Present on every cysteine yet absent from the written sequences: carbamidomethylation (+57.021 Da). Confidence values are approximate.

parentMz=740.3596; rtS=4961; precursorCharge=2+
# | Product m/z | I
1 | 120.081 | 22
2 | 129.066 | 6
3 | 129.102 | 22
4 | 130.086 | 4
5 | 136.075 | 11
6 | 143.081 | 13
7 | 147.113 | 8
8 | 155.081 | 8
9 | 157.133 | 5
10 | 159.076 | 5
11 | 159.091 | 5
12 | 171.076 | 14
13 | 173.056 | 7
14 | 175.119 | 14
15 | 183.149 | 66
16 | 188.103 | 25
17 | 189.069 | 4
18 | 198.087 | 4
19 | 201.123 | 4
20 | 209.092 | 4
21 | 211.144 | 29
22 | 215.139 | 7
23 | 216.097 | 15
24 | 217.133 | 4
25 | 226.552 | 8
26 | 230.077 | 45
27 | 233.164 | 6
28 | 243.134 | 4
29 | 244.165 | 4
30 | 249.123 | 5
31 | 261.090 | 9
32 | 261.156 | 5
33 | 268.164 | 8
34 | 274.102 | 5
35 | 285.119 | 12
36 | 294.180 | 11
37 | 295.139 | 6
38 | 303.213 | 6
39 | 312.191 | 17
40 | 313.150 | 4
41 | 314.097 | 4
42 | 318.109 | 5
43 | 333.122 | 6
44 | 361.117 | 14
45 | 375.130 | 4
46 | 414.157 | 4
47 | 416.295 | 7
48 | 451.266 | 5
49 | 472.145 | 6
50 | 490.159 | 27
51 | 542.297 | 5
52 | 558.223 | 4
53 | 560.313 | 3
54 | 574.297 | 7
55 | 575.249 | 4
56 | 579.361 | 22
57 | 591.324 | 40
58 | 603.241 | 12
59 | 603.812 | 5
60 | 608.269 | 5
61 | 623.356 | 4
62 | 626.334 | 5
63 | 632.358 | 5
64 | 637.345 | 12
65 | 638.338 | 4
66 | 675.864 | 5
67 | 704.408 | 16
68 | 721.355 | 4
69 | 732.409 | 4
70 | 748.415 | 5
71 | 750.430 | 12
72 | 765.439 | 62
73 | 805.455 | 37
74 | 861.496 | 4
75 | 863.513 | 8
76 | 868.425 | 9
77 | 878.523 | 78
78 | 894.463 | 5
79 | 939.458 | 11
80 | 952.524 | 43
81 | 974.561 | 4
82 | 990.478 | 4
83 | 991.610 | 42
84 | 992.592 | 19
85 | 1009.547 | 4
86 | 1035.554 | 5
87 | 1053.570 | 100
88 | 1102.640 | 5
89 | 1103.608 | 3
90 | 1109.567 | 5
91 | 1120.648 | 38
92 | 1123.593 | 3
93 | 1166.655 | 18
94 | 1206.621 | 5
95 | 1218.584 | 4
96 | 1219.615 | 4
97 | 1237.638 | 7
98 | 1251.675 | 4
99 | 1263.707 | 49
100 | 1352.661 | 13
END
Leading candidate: TGDPGLAFLSEMNK, probability 90%
PTMs: none
Monoisotopic mass: 1478.7075 Da
Matched intensity: 9%
Bond coverage: 9 of 13
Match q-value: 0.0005
Source protein: Vitamin B12-dependent ribonucleotide reductase (Ferpe_0850, H9UBS3)
Residues: 302-315
Measured neutral mass: 1478.705 Da
Annotated peaks: Imm-F (120.081) | y1-H2O (129.102) | y8 (939.458) | y7 (868.425) | y1 (147.113) | b3 (274.102) | y11^2+ (603.812) | y5 (608.269) | y2 (261.156) | y11 (1206.621) | y10 (1109.567) | b2 (159.076) | y6 (721.355) | y1-NH3 (130.086)
Apparently also in the isolation window: NTPITFTLPYGVR/2 at m/z 739.90, with y1 (175.119) | b2 (216.097) | b3 (313.150) | y5 (591.324) | y6 (704.408) | y7 (805.455) | y8 (952.524) | y9 (1053.570) | y10 (1166.655) | y11 (1263.707)

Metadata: Sample from Fervidobacterium pennivorans DSM 9078. Conditions of this sample: strain: DSM 9078; genome: CP003260. Proteolysis: trypsin. Mass spectrometer used: Orbitrap Exploris 480.